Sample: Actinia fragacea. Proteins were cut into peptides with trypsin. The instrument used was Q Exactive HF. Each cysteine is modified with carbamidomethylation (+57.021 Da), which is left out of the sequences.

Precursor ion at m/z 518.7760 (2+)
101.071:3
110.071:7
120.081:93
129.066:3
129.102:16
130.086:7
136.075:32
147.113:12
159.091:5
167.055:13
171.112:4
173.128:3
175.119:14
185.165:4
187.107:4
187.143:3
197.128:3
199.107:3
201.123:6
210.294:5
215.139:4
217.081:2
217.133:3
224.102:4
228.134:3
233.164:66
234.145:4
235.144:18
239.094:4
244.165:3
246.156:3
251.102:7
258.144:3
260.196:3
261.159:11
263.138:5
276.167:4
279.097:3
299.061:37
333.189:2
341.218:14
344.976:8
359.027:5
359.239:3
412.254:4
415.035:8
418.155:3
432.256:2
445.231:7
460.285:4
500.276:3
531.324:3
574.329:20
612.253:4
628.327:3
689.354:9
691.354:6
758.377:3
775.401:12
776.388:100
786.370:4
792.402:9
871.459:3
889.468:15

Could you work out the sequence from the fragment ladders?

The precursor m/z of 518.7760 at charge 2+ translates to a neutral mass of 1035.537 Da.

Beginning at water plus a proton (19.018), read the y ions from the C-terminus:
y1 175.119: +156.101 = R
y2 246.156: +71.037 = A
y3 359.239: +113.083 = L/I
y4 460.285: +101.046 = T
y5 574.329: +114.044 = N
y6 689.354: +115.025 = D
y7 776.388: +87.034 = S
y8 889.468: +113.080 = L/I
The last y ion falls 147.08 short of MH+, which corresponds to F

The matched peptide is FLSDNTLAR, calculated mass 1035.535 Da. The steps do not tell L from I, so the letters chosen there are not shown by the ladders.

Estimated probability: 0.99
Matched peaks:
m/z 120.081: imm F
m/z 173.128: int. LS-CO
m/z 175.119: y1
m/z 187.143: int. TL-CO
m/z 197.128: int. TL-H2O
m/z 201.123: int. LS
m/z 215.139: int. TL
m/z 233.164: a2
m/z 246.156: y2
m/z 261.159: b2
m/z 359.239: y3
m/z 418.155: int. SDNT
m/z 460.285: y4
m/z 574.329: y5
m/z 689.354: y6
m/z 758.377: y7-H2O
m/z 776.388: y7
m/z 871.459: y8-H2O
m/z 889.468: y8